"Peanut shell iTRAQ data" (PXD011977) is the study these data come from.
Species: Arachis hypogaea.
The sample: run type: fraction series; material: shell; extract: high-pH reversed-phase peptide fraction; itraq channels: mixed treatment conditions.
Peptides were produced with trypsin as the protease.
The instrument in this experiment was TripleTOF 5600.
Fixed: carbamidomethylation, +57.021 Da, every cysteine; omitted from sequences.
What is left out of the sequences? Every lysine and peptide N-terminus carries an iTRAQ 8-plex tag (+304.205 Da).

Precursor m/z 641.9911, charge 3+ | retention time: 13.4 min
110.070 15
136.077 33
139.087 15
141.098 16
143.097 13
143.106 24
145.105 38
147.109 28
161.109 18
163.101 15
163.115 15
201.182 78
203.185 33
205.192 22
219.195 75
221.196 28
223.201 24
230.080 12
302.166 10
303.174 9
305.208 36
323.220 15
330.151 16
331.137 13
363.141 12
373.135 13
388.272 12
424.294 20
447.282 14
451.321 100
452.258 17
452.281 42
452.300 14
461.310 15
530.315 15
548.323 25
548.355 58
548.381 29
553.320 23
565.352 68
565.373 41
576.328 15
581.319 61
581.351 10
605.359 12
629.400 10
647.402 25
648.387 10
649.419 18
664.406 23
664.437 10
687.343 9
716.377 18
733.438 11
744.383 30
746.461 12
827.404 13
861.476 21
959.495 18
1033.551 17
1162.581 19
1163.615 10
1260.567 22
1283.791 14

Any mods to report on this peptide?
No reportable modification.

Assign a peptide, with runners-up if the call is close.
FEYTNDGEVNK
Posterior probability: 0.99
Other candidates: nothing close

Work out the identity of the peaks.
451.321: y1
565.352: y2
581.319: b2
452.281: b1
136.077: imm Y
744.383: b3
647.402: y3-NH3
553.320: a2
1260.567: b8
424.294: a1
1162.581: y8-H2O
959.495: b5
664.437: y3

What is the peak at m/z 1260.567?
What appears at m/z 1260.567 is b8, namely the first 8 residues (FEYTNDGE), charge 1+.

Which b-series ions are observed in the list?
b1, b2, b3, b5 and b8.